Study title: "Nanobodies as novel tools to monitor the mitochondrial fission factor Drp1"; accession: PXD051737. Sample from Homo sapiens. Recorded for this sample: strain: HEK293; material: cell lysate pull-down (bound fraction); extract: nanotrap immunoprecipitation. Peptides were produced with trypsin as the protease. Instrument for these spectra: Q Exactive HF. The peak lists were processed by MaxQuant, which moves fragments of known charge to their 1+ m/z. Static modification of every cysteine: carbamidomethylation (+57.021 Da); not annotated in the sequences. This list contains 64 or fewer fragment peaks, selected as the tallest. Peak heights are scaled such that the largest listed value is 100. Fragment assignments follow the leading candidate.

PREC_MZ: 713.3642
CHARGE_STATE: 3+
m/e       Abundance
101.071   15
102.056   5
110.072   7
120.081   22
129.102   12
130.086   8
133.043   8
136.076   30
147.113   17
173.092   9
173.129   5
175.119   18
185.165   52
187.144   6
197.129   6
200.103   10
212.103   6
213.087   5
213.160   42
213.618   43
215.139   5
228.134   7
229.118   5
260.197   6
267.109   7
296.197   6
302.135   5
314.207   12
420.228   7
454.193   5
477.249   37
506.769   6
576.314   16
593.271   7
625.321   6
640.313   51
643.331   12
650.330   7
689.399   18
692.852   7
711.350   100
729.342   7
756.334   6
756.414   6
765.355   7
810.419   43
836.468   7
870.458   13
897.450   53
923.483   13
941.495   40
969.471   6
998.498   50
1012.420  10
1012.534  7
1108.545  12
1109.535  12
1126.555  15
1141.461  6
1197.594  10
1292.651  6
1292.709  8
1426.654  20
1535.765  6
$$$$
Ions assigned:
immonium Q 101.071
immonium E 102.056
y(1)-H2O 129.102
y(1)-NH3 130.086
immonium C(cam) 133.043
immonium Y 136.076
y(1) 147.113
TA internal 173.092
a(2) 185.165
LT-CO internal 187.144
LT-H2O internal 197.129
AQ internal 200.103
b(2) 213.160
LT internal 215.139
LN internal 228.134
y(2) 260.197
b(3)-H2O 296.197
TAE internal 302.135
b(3) 314.207
y(3) 420.228
y(4) 477.249
b(6)-H2O 625.321
y(5) 640.313
b(6) 643.331
y(6) 711.350
b(7) 756.414
y(7) 810.419
b(8) 870.458
y(8) 897.450
b(9)-H2O 923.483
b(9) 941.495
y(9) 998.498
b(10) 1012.534
y(10)-H2O 1108.545
y(10)-NH3 1109.535
y(10) 1126.555
y(11) 1197.594
Hits:
* VLTAEELNAAQTSVAYGCIK (confident)
Modifications: only the fixed ones; Formula: C92H152N24O32S; Calculated mass: 2137.0725 Da; Explained intensity: 73%; Cleavages seen: 16 of 19; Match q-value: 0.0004; Protein match: Arginine--tRNA ligase, cytoplasmic (RARS1, P54136); Location: 485-504; Order not shown by the fragments: V1-L2, A4-E6